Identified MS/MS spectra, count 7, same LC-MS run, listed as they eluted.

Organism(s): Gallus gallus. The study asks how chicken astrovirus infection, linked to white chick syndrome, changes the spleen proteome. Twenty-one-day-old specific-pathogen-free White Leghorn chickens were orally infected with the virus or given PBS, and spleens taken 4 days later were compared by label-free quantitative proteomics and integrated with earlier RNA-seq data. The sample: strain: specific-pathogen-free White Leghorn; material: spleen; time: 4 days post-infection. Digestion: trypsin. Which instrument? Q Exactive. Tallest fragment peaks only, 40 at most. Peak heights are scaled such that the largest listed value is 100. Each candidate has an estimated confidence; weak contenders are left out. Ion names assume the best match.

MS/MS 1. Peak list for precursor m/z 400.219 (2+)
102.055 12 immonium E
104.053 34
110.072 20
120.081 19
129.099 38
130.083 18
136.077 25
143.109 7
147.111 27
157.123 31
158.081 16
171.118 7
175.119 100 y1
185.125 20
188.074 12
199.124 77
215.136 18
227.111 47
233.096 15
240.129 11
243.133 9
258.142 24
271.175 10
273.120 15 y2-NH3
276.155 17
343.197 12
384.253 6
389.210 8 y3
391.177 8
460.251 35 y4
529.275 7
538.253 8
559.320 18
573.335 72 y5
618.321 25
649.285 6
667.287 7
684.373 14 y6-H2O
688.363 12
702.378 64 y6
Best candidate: PELAVDR
Assignment confidence: 0.99
Other candidates: none in contention
Bond coverage: 5 of 6
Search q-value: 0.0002

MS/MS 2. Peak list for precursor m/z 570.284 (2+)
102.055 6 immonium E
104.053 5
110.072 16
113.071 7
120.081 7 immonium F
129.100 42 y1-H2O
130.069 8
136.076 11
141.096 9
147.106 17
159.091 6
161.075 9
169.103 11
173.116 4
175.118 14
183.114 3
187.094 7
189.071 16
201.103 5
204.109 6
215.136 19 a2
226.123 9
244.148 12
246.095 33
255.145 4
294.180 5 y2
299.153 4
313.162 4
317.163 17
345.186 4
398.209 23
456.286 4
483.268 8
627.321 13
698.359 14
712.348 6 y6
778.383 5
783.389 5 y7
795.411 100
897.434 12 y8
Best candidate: LENATDTTFK
Assignment confidence: 0.90
Other candidates: none in contention
Bond coverage: 4 of 9
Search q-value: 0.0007
Species: Gallus gallus

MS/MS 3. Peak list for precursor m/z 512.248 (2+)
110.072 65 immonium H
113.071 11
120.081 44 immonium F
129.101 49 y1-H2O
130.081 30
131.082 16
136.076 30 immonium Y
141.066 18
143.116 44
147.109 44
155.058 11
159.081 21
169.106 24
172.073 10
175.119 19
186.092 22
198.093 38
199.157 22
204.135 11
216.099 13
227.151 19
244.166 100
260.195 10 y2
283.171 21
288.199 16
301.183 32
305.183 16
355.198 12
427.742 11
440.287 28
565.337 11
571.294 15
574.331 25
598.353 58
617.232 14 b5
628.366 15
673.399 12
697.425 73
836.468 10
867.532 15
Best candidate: HSNYDFLK
Assignment confidence: 0.90
Other candidates: none in contention
Bond coverage: 2 of 7
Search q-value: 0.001

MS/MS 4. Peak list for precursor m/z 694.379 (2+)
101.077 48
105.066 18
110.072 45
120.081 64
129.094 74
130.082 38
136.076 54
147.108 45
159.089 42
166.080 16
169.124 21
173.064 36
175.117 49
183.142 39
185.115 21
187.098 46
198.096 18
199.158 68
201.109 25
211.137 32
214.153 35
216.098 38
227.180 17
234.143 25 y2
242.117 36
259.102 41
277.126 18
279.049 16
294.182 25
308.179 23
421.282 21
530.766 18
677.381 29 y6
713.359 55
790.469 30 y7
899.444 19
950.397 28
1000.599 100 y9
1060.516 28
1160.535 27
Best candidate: GDSQPILTTLQSK
Assignment confidence: 0.90
Other candidates: none in contention
Bond coverage: 4 of 12
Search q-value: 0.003
Species: Gallus gallus

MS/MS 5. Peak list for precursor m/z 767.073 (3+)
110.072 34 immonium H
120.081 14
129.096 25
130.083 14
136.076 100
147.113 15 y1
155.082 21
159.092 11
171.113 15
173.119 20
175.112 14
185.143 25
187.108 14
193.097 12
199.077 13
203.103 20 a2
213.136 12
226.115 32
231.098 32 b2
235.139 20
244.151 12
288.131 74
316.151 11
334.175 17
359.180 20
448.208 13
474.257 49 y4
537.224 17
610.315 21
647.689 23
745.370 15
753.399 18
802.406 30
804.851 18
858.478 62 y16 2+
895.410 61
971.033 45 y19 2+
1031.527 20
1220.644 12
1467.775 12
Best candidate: TEGAPGAPIGNAIQHVQALPTEK
Assignment confidence: 0.90
Other candidates: none in contention
Bond coverage: 5 of 22
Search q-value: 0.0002
Species: Gallus gallus

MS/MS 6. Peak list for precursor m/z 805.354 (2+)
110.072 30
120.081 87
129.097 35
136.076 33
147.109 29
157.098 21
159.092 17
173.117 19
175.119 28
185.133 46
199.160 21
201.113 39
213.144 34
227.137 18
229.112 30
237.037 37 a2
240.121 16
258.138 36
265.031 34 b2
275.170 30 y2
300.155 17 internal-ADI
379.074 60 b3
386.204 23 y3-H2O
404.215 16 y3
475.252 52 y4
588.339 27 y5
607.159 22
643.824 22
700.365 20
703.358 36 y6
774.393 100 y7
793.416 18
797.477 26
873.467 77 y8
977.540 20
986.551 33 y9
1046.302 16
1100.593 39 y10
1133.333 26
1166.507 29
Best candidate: DC(mmts)NMNLVADIAEQK
Assignment confidence: 0.99
Other candidates: none in contention
Bond coverage: 11 of 13
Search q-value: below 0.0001
Species: Gallus gallus

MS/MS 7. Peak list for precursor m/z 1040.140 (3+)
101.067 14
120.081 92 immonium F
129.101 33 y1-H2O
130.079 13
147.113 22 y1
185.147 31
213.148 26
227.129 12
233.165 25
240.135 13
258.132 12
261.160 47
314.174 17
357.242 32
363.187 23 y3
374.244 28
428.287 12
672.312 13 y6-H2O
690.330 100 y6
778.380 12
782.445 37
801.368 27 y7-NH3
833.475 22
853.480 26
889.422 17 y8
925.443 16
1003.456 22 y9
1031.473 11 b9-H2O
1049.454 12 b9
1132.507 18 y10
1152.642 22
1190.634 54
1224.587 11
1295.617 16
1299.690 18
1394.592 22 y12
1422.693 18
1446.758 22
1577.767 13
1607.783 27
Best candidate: VLTC(mmts)TDLEQGPNFFLDFENAQPTESEK
Assignment confidence: 0.90
Other candidates: none in contention
Bond coverage: 8 of 26
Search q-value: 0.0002
Species: Gallus gallus